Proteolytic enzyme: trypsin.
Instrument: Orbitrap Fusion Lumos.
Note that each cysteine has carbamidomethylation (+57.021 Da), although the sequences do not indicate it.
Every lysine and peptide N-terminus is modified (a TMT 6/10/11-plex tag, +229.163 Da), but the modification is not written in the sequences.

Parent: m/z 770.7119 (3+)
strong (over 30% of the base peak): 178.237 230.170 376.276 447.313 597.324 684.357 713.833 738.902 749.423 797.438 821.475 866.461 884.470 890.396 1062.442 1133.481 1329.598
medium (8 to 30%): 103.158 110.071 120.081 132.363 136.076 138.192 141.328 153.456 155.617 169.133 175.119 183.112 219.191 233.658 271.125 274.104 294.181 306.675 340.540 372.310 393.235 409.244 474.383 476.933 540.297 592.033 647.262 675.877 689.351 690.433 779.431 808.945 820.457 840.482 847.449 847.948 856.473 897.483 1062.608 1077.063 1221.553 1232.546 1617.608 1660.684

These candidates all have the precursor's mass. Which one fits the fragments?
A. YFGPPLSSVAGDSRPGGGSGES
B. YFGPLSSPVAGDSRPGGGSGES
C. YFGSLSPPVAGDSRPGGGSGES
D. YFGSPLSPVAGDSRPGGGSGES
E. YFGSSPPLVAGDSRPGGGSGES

C. Matched ions (b and y): 8 for A, 9 for B, 13 for C, 10 for D and 9 for E.

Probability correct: 0.99
What each peak is: imm F = 120.081; imm Y = 136.076; whole tag = 230.170; y3-H2O = 274.104; internal-PPV = 294.181; b1 = 393.235; b2 = 540.297; b3 = 597.324; y8 = 647.262; b4 = 684.357; y16 2+ = 713.833; b5-H2O = 779.431; b5 = 797.438; a6 = 856.473; b6-H2O = 866.461; b6 = 884.470; y10 = 890.396; y12 = 1062.442; y13 = 1133.481; y14 = 1232.546; y15 = 1329.598